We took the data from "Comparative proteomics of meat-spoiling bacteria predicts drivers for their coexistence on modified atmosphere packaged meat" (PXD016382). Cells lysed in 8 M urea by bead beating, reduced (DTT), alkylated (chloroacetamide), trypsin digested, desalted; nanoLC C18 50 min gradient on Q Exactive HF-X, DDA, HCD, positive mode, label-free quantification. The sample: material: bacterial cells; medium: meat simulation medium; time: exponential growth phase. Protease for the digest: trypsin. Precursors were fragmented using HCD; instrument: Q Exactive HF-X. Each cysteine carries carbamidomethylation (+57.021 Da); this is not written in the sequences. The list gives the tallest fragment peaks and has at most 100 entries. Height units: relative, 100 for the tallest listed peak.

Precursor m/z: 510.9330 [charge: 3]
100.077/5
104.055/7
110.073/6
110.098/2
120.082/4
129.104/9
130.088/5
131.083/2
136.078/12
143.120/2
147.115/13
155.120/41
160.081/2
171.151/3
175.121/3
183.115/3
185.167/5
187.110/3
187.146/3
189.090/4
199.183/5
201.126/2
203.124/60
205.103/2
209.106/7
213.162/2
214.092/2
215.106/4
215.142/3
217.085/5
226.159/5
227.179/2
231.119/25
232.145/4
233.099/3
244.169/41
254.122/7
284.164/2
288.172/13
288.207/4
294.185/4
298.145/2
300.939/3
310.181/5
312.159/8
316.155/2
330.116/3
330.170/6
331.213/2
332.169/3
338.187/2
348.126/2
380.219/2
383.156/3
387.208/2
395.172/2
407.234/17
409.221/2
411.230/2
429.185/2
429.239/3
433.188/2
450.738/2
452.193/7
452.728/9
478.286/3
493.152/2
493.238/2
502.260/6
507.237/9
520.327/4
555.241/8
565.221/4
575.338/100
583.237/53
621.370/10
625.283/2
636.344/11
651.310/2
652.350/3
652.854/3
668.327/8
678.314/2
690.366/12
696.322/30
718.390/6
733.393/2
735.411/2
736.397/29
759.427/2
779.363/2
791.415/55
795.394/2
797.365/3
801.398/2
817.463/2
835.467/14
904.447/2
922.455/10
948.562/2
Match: AHGEGMIVDTIYPK
ID confidence: 99%
Other possibilities: none close
Formula: C68H107N17O21S | Error: +14.6 ppm | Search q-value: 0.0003 | Protein match: UDP-N-acetylglucosamine 1-carboxyvinyltransferase (murA, A0AAW9K6L0) | Position in protein: 318-331 | Stretches of unproven order: A1-H2, G3-E4, T10-I11
Peak identities: [(583.237, "b(6)"), (244.169, "y(2)"), (696.322, "b(7)"), (736.397, "y(6)"), (407.234, "y(3)"), (835.467, "y(7)"), (147.115, "y(1)"), (136.078, "imm(Y)"), (621.370, "y(5)"), (129.104, "y(1)-H2O"), (312.159, "DTI-H2O internal"), (668.327, "a(7)"), (555.241, "a(6)"), (209.106, "b(2)"), (104.055, "imm(M)"), (452.193, "b(5)"), (718.390, "y(6)-H2O"), (330.170, "DTI internal"), (110.073, "imm(H)"), (226.159, "y(2)-H2O"), (130.088, "y(1)-NH3"), (565.221, "b(6)-H2O"), (429.239, "IVDT internal"), (817.463, "y(7)-H2O"), (316.155, "VDT internal"), (395.172, "b(4)"), (493.238, "DTIY internal"), (678.314, "b(7)-H2O"), (298.145, "VDT-H2O internal"), (795.394, "b(8)")]